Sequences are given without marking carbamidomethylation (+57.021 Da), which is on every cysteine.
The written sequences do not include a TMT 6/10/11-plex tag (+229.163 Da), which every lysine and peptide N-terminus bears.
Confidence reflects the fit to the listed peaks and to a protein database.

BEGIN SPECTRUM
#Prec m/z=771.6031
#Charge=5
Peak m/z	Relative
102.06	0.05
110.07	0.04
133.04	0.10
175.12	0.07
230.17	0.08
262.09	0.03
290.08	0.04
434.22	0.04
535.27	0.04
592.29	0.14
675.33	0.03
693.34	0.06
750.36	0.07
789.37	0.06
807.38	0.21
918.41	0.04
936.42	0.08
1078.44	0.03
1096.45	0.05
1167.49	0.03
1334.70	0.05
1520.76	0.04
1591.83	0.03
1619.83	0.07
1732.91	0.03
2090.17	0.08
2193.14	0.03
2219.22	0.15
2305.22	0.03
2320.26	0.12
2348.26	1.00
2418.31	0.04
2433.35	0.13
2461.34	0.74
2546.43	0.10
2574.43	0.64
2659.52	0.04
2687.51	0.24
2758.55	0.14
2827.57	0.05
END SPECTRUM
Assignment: CEYSAHKEGVLKEEILLACEGGTGTCVR
Estimated confidence: 99%
PTMs: only the fixed ones
Calculated mass: 3852.9781 Da
Mass error: +0.3 ppm
Cleavages seen: 19 of 27
From protein: Adipose-secreted signaling protein (ADISSP, Q9GZN8)
Position in protein: 106-133
Neutral mass: 3852.979 Da
Assignments:
  102.06 imm. E
  110.07 imm. H
  133.04 imm. C(cam)
  175.12 y1
  230.17 tag ion
  262.09 TC internal
  290.08 CE internal
  434.22 y3
  535.27 y4
  592.29 y5
  675.33 y6-H2O
  693.34 y6
  750.36 y7
  789.37 y8-H2O
  807.38 y8
  918.41 y9-H2O
  936.42 y9
  1078.44 y10-H2O
  1096.45 y10
  1167.49 y11
  1334.70 b7
  1520.76 b9
  1591.83 a10
  1619.83 b10
  1732.91 b11
  2090.17 b12
  2219.22 b13
  2320.26 a14
  2348.26 b14
  2433.35 a15
  2461.34 b15
  2546.43 a16
  2574.43 b16
  2659.52 a17
  2687.51 b17
  2758.55 b18

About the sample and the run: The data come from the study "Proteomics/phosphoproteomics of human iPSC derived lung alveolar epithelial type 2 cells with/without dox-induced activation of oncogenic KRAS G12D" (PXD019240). Sample organism: Homo sapiens. Sample conditions: strain: iPSC line with NKX2-1 GFP and SFTPC tdTomato reporters; material: iPSC-derived alveolar epithelial type 2 cells; genotype: doxycycline-inducible KRAS G12D in AAVS1; extract: whole proteome; tmt mix: doxycycline vs vehicle. Protease used: trypsin. Measurements were performed with Q Exactive HF-X as the instrument. Processing: isotope clusters collapsed and converted to charge 1; other peaks left as measured.